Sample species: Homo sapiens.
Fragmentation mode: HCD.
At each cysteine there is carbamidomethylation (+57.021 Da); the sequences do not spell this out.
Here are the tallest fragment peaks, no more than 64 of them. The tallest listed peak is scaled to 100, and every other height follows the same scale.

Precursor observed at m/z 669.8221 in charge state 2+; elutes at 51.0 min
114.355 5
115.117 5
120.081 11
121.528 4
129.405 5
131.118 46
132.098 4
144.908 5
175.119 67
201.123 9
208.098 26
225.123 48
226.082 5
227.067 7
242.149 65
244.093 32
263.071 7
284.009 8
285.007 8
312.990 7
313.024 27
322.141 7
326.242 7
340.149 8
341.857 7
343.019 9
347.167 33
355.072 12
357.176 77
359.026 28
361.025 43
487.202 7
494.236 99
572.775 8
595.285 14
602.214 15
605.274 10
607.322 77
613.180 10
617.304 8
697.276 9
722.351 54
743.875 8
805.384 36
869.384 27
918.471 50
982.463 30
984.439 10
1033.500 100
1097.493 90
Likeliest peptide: IQDLM(ox)DIFGDR
Probability: 99%
Calculated mass: 1337.6286 Da; Mass error: +0.8 ppm; Intensity explained: 71%; Bonds covered: 8 of 10; Source protein: GTPase IMAP family member 4 (GIMAP4, Q9NUV9); Position in protein: 175-185; Neutral mass: 1337.630 Da
Assignments:
114.355 5 n/a
115.117 5 n/a
120.081 11 F immonium
121.528 4 n/a
129.405 5 n/a
131.118 46 n/a
132.098 4 n/a
144.908 5 n/a
175.119 67 y1
201.123 9 n/a
208.098 26 n/a
225.123 48 b2-17
226.082 5 n/a
227.067 7 n/a
242.149 65 b2
244.093 32 int QD
263.071 7 int M(ox)D
284.009 8 n/a
285.007 8 n/a
312.990 7 n/a
313.024 27 n/a
322.141 7 n/a
326.242 7 n/a
340.149 8 b3-17
341.857 7 n/a
343.019 9 n/a
347.167 33 y3
355.072 12 n/a
357.176 77 b3
359.026 28 n/a
361.025 43 n/a
487.202 7 n/a
494.236 99 y4
572.775 8 n/a
595.285 14 n/a
602.214 15 n/a
605.274 10 n/a
607.322 77 y5
613.180 10 n/a
617.304 8 b5
697.276 9 n/a
722.351 54 y6
743.875 8 n/a
805.384 36 y7-64
869.384 27 y7
918.471 50 y8-64
982.463 30 y8
984.439 10 n/a
1033.500 100 y9-64
1097.493 90 y9